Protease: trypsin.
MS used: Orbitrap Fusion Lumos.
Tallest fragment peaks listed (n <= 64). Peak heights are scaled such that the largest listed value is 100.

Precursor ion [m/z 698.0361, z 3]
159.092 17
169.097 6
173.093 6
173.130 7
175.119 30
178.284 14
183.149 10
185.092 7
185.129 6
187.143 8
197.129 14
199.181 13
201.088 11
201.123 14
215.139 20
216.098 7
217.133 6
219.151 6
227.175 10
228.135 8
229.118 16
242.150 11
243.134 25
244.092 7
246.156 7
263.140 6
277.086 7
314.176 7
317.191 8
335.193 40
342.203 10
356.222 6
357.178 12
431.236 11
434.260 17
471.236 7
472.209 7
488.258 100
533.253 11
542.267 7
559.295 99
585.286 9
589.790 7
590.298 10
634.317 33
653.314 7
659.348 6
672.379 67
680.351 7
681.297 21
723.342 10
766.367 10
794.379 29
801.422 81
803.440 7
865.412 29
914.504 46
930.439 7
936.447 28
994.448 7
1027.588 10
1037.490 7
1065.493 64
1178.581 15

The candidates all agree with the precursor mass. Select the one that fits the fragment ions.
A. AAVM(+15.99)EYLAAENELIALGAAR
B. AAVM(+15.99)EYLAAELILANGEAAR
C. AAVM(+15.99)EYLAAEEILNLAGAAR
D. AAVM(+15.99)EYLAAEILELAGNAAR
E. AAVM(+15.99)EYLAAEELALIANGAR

Selected: D, AAVM(+15.99)EYLAAEILELAGNAAR. Matched b and y ions per candidate: 10 for A, 13 for B, 11 for C, 17 for D and 10 for E.

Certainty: confident, 99%
Matched peaks:
ion	m/z
int AE-CO	173.093
y1	175.119
int LA	185.129
int IL-CO	199.181
int AE	201.088
int EI-CO	215.139
int IL	227.175
b3	242.150
int EI	243.134
y2	246.156
int M(+15.99)E	277.086
y3	317.191
y4	431.236
y5-NH3	471.236
y5	488.258
y6-NH3	542.267
y6	559.295
y7	672.379
b6	681.297
b7	794.379
y8	801.422
b8	865.412
y9	914.504
b9	936.447
y10	1027.588
b10	1065.493
b11	1178.581